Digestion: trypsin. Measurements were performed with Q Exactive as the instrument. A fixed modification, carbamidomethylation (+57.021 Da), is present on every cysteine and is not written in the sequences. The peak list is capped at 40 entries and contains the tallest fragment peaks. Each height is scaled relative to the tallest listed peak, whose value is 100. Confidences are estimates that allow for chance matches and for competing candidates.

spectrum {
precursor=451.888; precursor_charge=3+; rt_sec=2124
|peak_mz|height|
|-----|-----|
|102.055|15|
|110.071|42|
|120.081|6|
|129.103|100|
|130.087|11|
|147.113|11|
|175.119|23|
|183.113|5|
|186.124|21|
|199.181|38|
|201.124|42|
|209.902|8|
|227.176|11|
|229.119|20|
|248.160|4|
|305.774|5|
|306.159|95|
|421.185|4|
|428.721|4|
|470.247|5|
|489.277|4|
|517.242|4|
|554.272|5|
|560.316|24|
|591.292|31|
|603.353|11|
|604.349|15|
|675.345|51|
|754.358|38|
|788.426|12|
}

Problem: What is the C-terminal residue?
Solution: Arginine, R.

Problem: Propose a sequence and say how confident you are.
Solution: VEEGGKYGLDMR
ID confidence: almost certain
Other contenders: none in contention

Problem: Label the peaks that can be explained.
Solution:
  175.119 y1
  306.159 y2
  421.185 y3
  591.292 y5
  754.358 y6
  470.247 y8 2+
  229.119 b2
  517.242 y4-NH3
  554.272 y10-H2O 2+
  201.124 a2
  186.124 int. GK
  102.055 immonium E

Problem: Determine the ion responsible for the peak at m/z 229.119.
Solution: mz=229.119; ion=b2; description=the first 2 residues (VE), charge 1+

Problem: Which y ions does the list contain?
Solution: y1, y2, y3, y5, y6 and y8.